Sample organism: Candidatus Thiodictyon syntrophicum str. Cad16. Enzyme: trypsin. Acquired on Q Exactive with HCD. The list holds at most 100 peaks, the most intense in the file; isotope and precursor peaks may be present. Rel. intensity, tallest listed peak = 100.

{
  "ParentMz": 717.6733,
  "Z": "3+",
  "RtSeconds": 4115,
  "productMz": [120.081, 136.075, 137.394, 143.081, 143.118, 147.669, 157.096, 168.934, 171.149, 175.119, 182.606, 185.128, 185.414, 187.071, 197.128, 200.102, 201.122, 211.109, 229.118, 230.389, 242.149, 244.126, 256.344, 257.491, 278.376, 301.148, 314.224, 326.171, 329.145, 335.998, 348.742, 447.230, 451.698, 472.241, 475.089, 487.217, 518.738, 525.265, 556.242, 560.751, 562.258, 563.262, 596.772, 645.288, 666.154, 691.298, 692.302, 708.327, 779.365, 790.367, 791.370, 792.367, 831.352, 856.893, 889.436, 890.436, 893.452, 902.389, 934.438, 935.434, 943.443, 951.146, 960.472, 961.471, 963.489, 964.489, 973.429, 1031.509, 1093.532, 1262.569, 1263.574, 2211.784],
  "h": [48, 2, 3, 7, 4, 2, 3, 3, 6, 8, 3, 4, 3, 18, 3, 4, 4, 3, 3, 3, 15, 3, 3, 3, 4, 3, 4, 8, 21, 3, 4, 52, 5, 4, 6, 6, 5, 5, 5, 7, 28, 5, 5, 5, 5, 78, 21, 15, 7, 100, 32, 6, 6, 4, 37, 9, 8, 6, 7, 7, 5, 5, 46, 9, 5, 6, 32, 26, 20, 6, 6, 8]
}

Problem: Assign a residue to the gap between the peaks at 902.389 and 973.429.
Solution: The gap is 71.040, which matches alanine (A), residue mass 71.037.

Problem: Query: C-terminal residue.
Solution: Arginine, written R.

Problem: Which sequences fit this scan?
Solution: AAGEPVETM[Oxidation]AFAAVVEDNGTR
Estimated confidence: 0.99

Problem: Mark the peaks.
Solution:
F immonium	120.08
b2	143.08
y1	175.12
internal GE	187.07
internal PV	197.13
b3	200.10
internal VE-CO	201.12
internal VE-H2O	211.11
internal VE	229.12
a4	301.15
internal EPV	326.17
b4	329.15
y4	447.23
b6	525.27
y5	562.26
y5+i	563.26
internal PVETM[Oxidation]A	645.29
y6	691.30
y6+i	692.30
y7	790.37
y7+i	791.37
y7+2i	792.37
y8	889.44
y8+i	890.44
b9	902.39
y9-NH3	943.44
y9	960.47
y9+i	961.47
b10	973.43
y10	1031.51
b13	1262.57
b13+i	1263.57
Probable second peptide in the scan: LAGVEAIAAEGFER (2+), giving b2 185.13, b3 242.15, y6 708.33, y7 779.37, y9 963.49